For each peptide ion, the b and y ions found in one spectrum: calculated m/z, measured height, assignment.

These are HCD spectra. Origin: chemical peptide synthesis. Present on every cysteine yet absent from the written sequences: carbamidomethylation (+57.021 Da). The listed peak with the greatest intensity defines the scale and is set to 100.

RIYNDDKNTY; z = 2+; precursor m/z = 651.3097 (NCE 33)
pic 182.081 intensité 18 (y1)
pic 270.192 intensité 9 (b2)
pic 283.129 intensité 25 (y2)
pic 433.256 intensité 13 (b3)
pic 510.249 intensité 38 (b8++)
pic 525.267 intensité 4 (y4)
pic 547.299 intensité 16 (b4)
pic 560.773 intensité 33 (b9++)
pic 662.326 intensité 58 (b5)
pic 777.353 intensité 100 (b6)
pic 905.448 intensité 64 (b7)
pic 1019.490 intensité 19 (b8)

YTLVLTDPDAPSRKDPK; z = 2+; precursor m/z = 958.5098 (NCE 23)
pic 147.113 intensité 1 (y1)
pic 244.166 intensité 88 (y2)
pic 359.193 intensité 3 (y3)
pic 378.202 intensité 6 (b3)
pic 477.271 intensité 9 (b4)
pic 555.799 intensité 2 (y10++)
pic 590.355 intensité 7 (b5)
pic 663.836 intensité 3 (y12++)
pic 691.403 intensité 3 (b6)
pic 720.378 intensité 5 (y13++)
pic 769.912 intensité 5 (y14++)
pic 806.429 intensité 27 (b7)
pic 826.454 intensité 4 (y15++)
pic 827.473 intensité 5 (y7)
pic 836.931 intensité 100 (b15++)
pic 885.457 intensité 3 (b16++)
pic 898.510 intensité 22 (y8)
pic 1018.509 intensité 8 (b9)
pic 1110.590 intensité 53 (y10)
pic 1225.617 intensité 6 (y11)
pic 1326.665 intensité 10 (y12)
pic 1439.749 intensité 5 (y13)
pic 1672.854 intensité 31 (b15)

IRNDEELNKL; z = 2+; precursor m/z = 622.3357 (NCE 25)
pic 132.102 intensité 3 (y1)
pic 260.197 intensité 46 (y2)
pic 270.192 intensité 4 (b2)
pic 374.240 intensité 19 (y3)
pic 379.177 intensité 2 (b6++)
pic 384.235 intensité 2 (b3)
pic 435.719 intensité 4 (b7++)
pic 487.324 intensité 12 (y4)
pic 492.741 intensité 4 (b8++)
pic 499.262 intensité 21 (b4)
pic 556.788 intensité 40 (b9++)
pic 565.794 intensité 59 (y9++)
pic 616.366 intensité 8 (y5)
pic 628.305 intensité 18 (b5)
pic 745.409 intensité 12 (y6)
pic 757.348 intensité 46 (b6)
pic 870.432 intensité 77 (b7)
pic 974.479 intensité 3 (y8)
pic 984.474 intensité 100 (b8)
pic 1112.569 intensité 7 (b9)

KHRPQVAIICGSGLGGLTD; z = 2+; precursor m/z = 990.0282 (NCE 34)
pic 235.092 intensité 93 (y2)
pic 266.161 intensité 18 (b2)
pic 422.262 intensité 65 (b3)
pic 522.327 intensité 13 (b9++)
pic 602.343 intensité 56 (b10++)
pic 630.853 intensité 17 (b11++)
pic 647.374 intensité 14 (b5)
pic 702.880 intensité 84 (b13++)
pic 746.442 intensité 24 (b6)
pic 759.422 intensité 43 (b14++)
pic 787.933 intensité 51 (b15++)
pic 816.444 intensité 100 (b16++)
pic 817.479 intensité 45 (b7)
pic 872.986 intensité 40 (b17++)
pic 923.509 intensité 19 (b18++)
pic 930.563 intensité 84 (b8)
pic 936.409 intensité 13 (y10)
pic 1043.647 intensité 82 (b9)
pic 1203.678 intensité 12 (b10)
pic 1260.699 intensité 22 (b11)
pic 1404.753 intensité 14 (b13)

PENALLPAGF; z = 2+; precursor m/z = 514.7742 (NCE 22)
pic 166.086 intensité 26 (y1)
pic 223.108 intensité 23 (y2)
pic 227.103 intensité 1 (b2)
pic 294.145 intensité 2 (y3)
pic 341.146 intensité 5 (b3)
pic 391.198 intensité 100 (y4)
pic 412.183 intensité 7 (b4)
pic 504.282 intensité 20 (y5)
pic 525.267 intensité 24 (b5)
pic 638.351 intensité 58 (b6)
pic 735.404 intensité 2 (b7)
pic 806.441 intensité 11 (b8)
pic 863.462 intensité 10 (b9)

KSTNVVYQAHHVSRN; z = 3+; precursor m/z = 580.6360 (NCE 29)
pic 133.061 intensité 2 (y1)
pic 216.134 intensité 7 (b2)
pic 289.162 intensité 3 (y2)
pic 306.664 intensité 21 (y5++)
pic 317.182 intensité 3 (b3)
pic 375.194 intensité 17 (y6++)
pic 376.194 intensité 11 (y3)
pic 410.712 intensité 4 (y7++)
pic 431.225 intensité 3 (b4)
pic 474.742 intensité 3 (y8++)
pic 475.262 intensité 23 (y4)
pic 530.293 intensité 6 (b5)
pic 556.273 intensité 23 (y9++)
pic 564.793 intensité 15 (b10++)
pic 605.807 intensité 44 (y10++)
pic 612.321 intensité 42 (y5)
pic 629.362 intensité 6 (b6)
pic 633.323 intensité 10 (b11++)
pic 655.342 intensité 16 (y11++)
pic 682.857 intensité 5 (b12++)
pic 712.363 intensité 21 (y12++)
pic 749.380 intensité 17 (y6)
pic 762.887 intensité 49 (y13++)
pic 792.425 intensité 4 (b7)
pic 806.403 intensité 100 (y14++)
pic 820.417 intensité 7 (y7)
pic 920.484 intensité 2 (b8)
pic 948.476 intensité 4 (y8)
pic 991.521 intensité 8 (b9)
pic 1111.539 intensité 7 (y9)
pic 1128.580 intensité 9 (b10)
pic 1210.608 intensité 2 (y10)

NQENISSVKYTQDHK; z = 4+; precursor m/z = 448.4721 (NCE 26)
pic 147.113 intensité 7 (y1)
pic 243.109 intensité 18 (b2)
pic 284.172 intensité 19 (y2)
pic 369.193 intensité 8 (y9+++)
pic 372.151 intensité 9 (b3)
pic 398.203 intensité 24 (y10+++)
pic 399.199 intensité 3 (y3)
pic 460.235 intensité 20 (y7++)
pic 473.912 intensité 3 (y12+++)
pic 486.194 intensité 40 (b4)
pic 509.769 intensité 16 (y8++)
pic 553.285 intensité 65 (y9++)
pic 596.801 intensité 100 (y10++)
pic 599.278 intensité 21 (b5)
pic 628.305 intensité 10 (y5)
pic 653.344 intensité 4 (y11++)
pic 710.365 intensité 3 (y12++)
pic 791.368 intensité 15 (y6)
pic 919.463 intensité 3 (y7)

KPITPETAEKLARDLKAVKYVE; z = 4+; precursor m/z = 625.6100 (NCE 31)
pic 148.060 intensité 77 (y1)
pic 226.155 intensité 19 (b2)
pic 247.129 intensité 44 (y2)
pic 269.173 intensité 2 (b5++)
pic 333.695 intensité 2 (b6++)
pic 339.239 intensité 15 (b3)
pic 384.219 intensité 3 (b7++)
pic 410.192 intensité 8 (y3)
pic 418.747 intensité 7 (y7++)
pic 419.737 intensité 2 (b8++)
pic 440.287 intensité 22 (b4)
pic 475.289 intensité 52 (y8++)
pic 484.258 intensité 2 (b9++)
pic 511.643 intensité 6 (y13+++)
pic 517.623 intensité 6 (b14+++)
pic 532.803 intensité 2 (y9++)
pic 538.287 intensité 21 (y4)
pic 554.658 intensité 10 (y14+++)
pic 555.317 intensité 9 (b15+++)
pic 578.337 intensité 12 (y15+++)
pic 598.016 intensité 13 (b16+++)
pic 610.854 intensité 5 (y10++)
pic 612.019 intensité 34 (y16+++)
pic 637.356 intensité 10 (y5)
pic 646.372 intensité 16 (y11++)
pic 654.718 intensité 10 (b18+++)
pic 666.382 intensité 25 (b6)
pic 687.384 intensité 56 (y18+++)
pic 702.914 intensité 28 (y12++)
pic 708.393 intensité 21 (y6)
pic 718.417 intensité 3 (b13++)
pic 721.067 intensité 54 (y19+++)
pic 751.770 intensité 19 (b20+++)
pic 758.762 intensité 15 (y20+++)
pic 766.962 intensité 18 (y13++)
pic 767.430 intensité 28 (b7)
pic 775.930 intensité 42 (b14++)
pic 784.793 intensité 11 (b21+++)
pic 791.113 intensité 100 (y21+++)
pic 831.483 intensité 13 (y14++)
pic 836.488 intensité 4 (y7)
pic 838.467 intensité 7 (b8)
pic 867.001 intensité 8 (y15++)
pic 917.525 intensité 13 (y16++)
pic 967.509 intensité 8 (b9)
pic 981.573 intensité 6 (b18++)
pic 982.047 intensité 6 (y17++)
pic 1030.573 intensité 45 (y18++)
pic 1064.599 intensité 3 (y9)
pic 1081.097 intensité 22 (y19++)
pic 1137.639 intensité 3 (y20++)

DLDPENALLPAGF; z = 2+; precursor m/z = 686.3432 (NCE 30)
pic 166.086 intensité 36 (y1)
pic 223.108 intensité 19 (y2)
pic 229.118 intensité 10 (b2)
pic 294.145 intensité 9 (y3)
pic 344.145 intensité 8 (b3)
pic 391.198 intensité 100 (y4)
pic 504.282 intensité 18 (y5)
pic 684.284 intensité 3 (b6)
pic 755.321 intensité 15 (b7)
pic 868.405 intensité 26 (b8)
pic 981.489 intensité 13 (b9)
pic 1206.600 intensité 3 (b12)

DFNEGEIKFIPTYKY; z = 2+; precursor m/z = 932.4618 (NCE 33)
pic 182.081 intensité 4 (y1)
pic 263.103 intensité 35 (b2)
pic 310.176 intensité 100 (y2)
pic 377.146 intensité 24 (b3)
pic 473.239 intensité 26 (y3)
pic 506.188 intensité 17 (b4)
pic 563.210 intensité 9 (b5)
pic 574.287 intensité 8 (y4)
pic 671.340 intensité 100 (y5)
pic 679.871 intensité 3 (y11++)
pic 692.252 intensité 30 (b6)
pic 744.393 intensité 2 (y12++)
pic 784.424 intensité 12 (y6)
pic 801.414 intensité 5 (y13++)
pic 805.336 intensité 14 (b7)
pic 874.948 intensité 1 (y14++)
pic 931.492 intensité 13 (y7)
pic 1059.587 intensité 11 (y8)
pic 1080.500 intensité 28 (b9)
pic 1172.671 intensité 7 (y9)
pic 1193.584 intensité 23 (b10)
pic 1358.735 intensité 6 (y11)
pic 1391.684 intensité 2 (b12)

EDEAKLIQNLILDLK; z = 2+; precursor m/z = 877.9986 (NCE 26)
pic 147.113 intensité 43 (y1)
pic 245.077 intensité 9 (b2)
pic 260.197 intensité 100 (y2)
pic 374.119 intensité 22 (b3)
pic 375.224 intensité 77 (y3)
pic 445.157 intensité 32 (b4)
pic 488.308 intensité 96 (y4)
pic 521.264 intensité 10 (b9++)
pic 573.251 intensité 27 (b5)
pic 577.806 intensité 28 (b10++)
pic 601.392 intensité 36 (y5)
pic 634.348 intensité 33 (b11++)
pic 655.924 intensité 36 (y11++)
pic 686.336 intensité 69 (b6)
pic 690.890 intensité 3 (b12++)
pic 691.443 intensité 61 (y12++)
pic 714.476 intensité 14 (y6)
pic 748.404 intensité 36 (b13++)
pic 755.964 intensité 83 (y13++)
pic 799.420 intensité 68 (b7)
pic 804.946 intensité 9 (b14++)
pic 813.477 intensité 22 (y14++)
pic 828.519 intensité 33 (y7)
pic 927.478 intensité 18 (b8)
pic 956.578 intensité 66 (y8)
pic 1041.521 intensité 13 (b9)
pic 1069.662 intensité 89 (y9)
pic 1154.605 intensité 27 (b10)
pic 1182.746 intensité 78 (y10)
pic 1267.689 intensité 36 (b11)
pic 1310.841 intensité 15 (y11)
pic 1380.773 intensité 24 (b12)
pic 1495.800 intensité 39 (b13)
pic 1608.884 intensité 9 (b14)

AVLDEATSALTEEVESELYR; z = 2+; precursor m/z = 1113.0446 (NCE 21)
pic 171.113 intensité 7 (b2)
pic 175.119 intensité 25 (y1)
pic 284.197 intensité 8 (b3)
pic 338.182 intensité 32 (y2)
pic 399.224 intensité 12 (b4)
pic 451.266 intensité 34 (y3)
pic 528.266 intensité 21 (b5)
pic 580.309 intensité 20 (y4)
pic 599.304 intensité 39 (b6)
pic 667.341 intensité 44 (y5)
pic 700.351 intensité 35 (b7)
pic 787.383 intensité 22 (b8)
pic 796.384 intensité 62 (y6)
pic 858.420 intensité 50 (b9)
pic 895.452 intensité 31 (y7)
pic 913.936 intensité 4 (y16++)
pic 971.504 intensité 56 (b10)
pic 1024.495 intensité 56 (y8)
pic 1027.992 intensité 16 (y18++)
pic 1072.552 intensité 26 (b11)
pic 1153.537 intensité 52 (y9)
pic 1201.595 intensité 15 (b12)
pic 1254.585 intensité 100 (y10)
pic 1330.637 intensité 15 (b13)
pic 1367.669 intensité 82 (y11)
pic 1429.706 intensité 15 (b14)
pic 1438.706 intensité 48 (y12)
pic 1525.738 intensité 43 (y13)
pic 1558.748 intensité 11 (b15)
pic 1626.786 intensité 29 (y14)
pic 1697.823 intensité 12 (y15)

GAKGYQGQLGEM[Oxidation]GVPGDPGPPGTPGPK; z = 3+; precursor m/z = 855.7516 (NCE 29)
pic 147.113 intensité 8 (y1)
pic 244.166 intensité 8 (y2)
pic 375.711 intensité 21 (y8++)
pic 398.240 intensité 22 (y4)
pic 452.748 intensité 34 (y10++)
pic 477.246 intensité 6 (b5)
pic 510.261 intensité 5 (y11++)
pic 545.270 intensité 5 (b11++)
pic 587.299 intensité 88 (y13++)
pic 605.304 intensité 8 (b6)
pic 647.298 intensité 9 (b13++)
pic 653.362 intensité 7 (y7)
pic 662.326 intensité 7 (b7)
pic 750.414 intensité 29 (y8)
pic 807.436 intensité 16 (y9)
pic 903.468 intensité 9 (b9)
pic 904.489 intensité 100 (y10)
pic 1076.537 intensité 9 (y12)
pic 1173.590 intensité 95 (y13)
pic 1293.589 intensité 8 (b13)
pic 1392.658 intensité 25 (b14)